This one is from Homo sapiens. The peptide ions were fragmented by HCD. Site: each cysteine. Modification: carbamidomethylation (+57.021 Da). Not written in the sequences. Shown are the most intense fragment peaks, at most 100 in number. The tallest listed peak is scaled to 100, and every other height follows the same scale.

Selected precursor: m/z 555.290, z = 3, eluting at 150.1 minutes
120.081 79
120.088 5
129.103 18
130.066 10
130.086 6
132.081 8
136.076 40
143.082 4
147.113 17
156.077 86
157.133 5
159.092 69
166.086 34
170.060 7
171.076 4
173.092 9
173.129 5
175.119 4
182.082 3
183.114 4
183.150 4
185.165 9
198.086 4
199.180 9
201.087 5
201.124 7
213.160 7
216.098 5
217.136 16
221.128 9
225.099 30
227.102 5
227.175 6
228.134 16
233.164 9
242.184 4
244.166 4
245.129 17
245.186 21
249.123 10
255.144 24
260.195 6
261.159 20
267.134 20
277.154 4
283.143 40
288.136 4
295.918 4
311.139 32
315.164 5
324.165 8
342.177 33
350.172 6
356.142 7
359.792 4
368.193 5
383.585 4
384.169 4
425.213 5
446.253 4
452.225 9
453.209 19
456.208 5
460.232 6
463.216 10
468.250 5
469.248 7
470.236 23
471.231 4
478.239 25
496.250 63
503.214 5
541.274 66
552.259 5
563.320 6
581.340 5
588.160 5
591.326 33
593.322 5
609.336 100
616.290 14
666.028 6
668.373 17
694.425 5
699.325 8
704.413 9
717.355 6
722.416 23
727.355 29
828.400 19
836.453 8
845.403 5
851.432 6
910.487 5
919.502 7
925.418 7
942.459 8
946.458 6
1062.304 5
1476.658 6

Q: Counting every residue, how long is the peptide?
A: Its length is 15 residues.

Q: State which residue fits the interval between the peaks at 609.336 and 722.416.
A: With a residue mass of 113.084, leucine or isoleucine (L/I) matches the gap of 113.080.

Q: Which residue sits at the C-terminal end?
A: The residue is histidine (H).

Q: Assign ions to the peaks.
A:
156.077 y1+ +H
255.144 y2+ +V
342.177 y3+ +S
470.236 y4+ +Q
541.274 y5+ +A
727.355 y6+ +W
828.400 y7+ +T
225.099 b2+ +HS
324.165 b3+ +V
425.213 b4+ +T
496.250 b5+ +A
609.336 b6+ +L
722.416 b7+ +L
836.453 b8+ +N
452.225 y4-H2O+
453.209 y4-NH3+
925.418 y8-NH3+
463.216 y8-NH3++
478.239 b5-H2O+
591.326 b6-H2O+
704.413 b7-H2O+
919.502 b9-H2O+
581.340 a6+
694.425 a7+
173.092 int TA
173.129 int VT-CO
183.114 int VT-H2O
198.086 int NT-H2O
199.180 int LL-CO
201.124 int VT
216.098 int NT
227.175 int LL
228.134 int LN
288.136 int TW
315.164 int QSV
159.092 Imm-W

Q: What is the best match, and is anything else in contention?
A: {"HSVTALLNTWAQSVH": "99%"}

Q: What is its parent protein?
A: Mediator of RNA polymerase II transcription subunit 15 (MED15, Q96RN5), residues 767 to 781.

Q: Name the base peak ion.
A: Ion b6+ is the peak at m/z 609.336: the first 6 residues (HSVTAL), charge 1+.

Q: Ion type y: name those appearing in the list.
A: y1, y2, y3, y4, y5, y6 and y7.